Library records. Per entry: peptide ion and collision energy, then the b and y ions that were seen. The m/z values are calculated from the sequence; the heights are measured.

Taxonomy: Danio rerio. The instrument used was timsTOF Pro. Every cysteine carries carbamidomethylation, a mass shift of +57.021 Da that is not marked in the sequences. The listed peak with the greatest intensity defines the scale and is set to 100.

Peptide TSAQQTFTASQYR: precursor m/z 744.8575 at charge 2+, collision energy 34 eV
338.18; 44 (y2+)
388.18; 51 (b4+)
466.24; 38 (y3+)
516.24; 38 (b5+)
553.27; 47 (y4+)
617.29; 18 (b6+)
624.31; 100 (y5+)
725.36; 16 (y6+)
865.41; 23 (b8+)
872.43; 27 (y7+)
936.44; 23 (b9+)
973.47; 57 (y8+)
1101.53; 8 (y9+)
1229.59; 19 (y10+)
1300.63; 7 (y11+)

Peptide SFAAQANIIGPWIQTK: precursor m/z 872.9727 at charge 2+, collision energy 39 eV
235.11; 37 (b2+)
248.16; 32 (y2+)
306.14; 54 (b3+)
376.22; 72 (y3+)
377.18; 34 (b4+)
489.30; 44 (y4+)
505.24; 15 (b5+)
576.28; 20 (b6+)
675.38; 8 (y5+)
690.32; 38 (b7+)
772.44; 53 (y6+)
803.40; 51 (b8+)
829.46; 100 (y7+)
916.49; 61 (b9+)
942.54; 64 (y8+)
973.51; 30 (b10+)
1055.62; 24 (y9+)
1169.67; 22 (y10+)
1240.70; 9 (y11+)
1368.76; 7 (y12+)
1369.73; 8 (b13+)
1439.80; 10 (y13+)

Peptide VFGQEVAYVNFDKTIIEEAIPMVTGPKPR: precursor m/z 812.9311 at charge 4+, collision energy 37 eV
247.14; 34 (b2+)
277.67; 15 (y5++)
304.17; 9 (b3+)
328.20; 28 (y6++)
377.73; 11 (y7++)
400.27; 3 (y3+)
432.22; 13 (b4+)
443.25; 12 (y8++)
491.78; 100 (y9++)
497.32; 12 (y4+)
548.32; 17 (y10++)
554.34; 27 (y5+)
561.27; 17 (b5+)
583.84; 19 (y11++)
648.36; 8 (y12++)
655.39; 33 (y6+)
660.34; 27 (b6+)
712.88; 8 (y13++)
731.37; 18 (b7+)
754.46; 16 (y7+)
769.42; 16 (y14++)
799.90; 15 (b14++)
825.97; 12 (y15++)
856.44; 15 (b15++)
876.49; 17 (y16++)
885.50; 4 (y8+)
894.44; 7 (b8+)
912.98; 13 (b16++)
940.54; 33 (y17++)
977.50; 6 (b17++)
982.55; 16 (y9+)
993.50; 10 (b9+)
998.05; 8 (y18++)
1042.02; 16 (b18++)
1071.58; 10 (y19++)
1077.54; 7 (b19++)
1095.63; 6 (y10+)
1128.61; 11 (y20++)
1166.67; 3 (y11+)
1254.62; 3 (b11+)
1259.67; 7 (y22++)
1295.19; 3 (y23++)
1295.71; 13 (y12+)
1424.76; 3 (y13+)

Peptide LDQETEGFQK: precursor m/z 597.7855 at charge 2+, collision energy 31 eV
229.12; 88 (b2+)
275.17; 75 (y2+)
422.24; 18 (y3+)
479.26; 68 (y4+)
486.22; 46 (b4+)
587.27; 75 (b5+)
608.30; 100 (y5+)
709.35; 81 (y6+)
838.39; 44 (y7+)
966.45; 79 (y8+)
1081.48; 21 (y9+)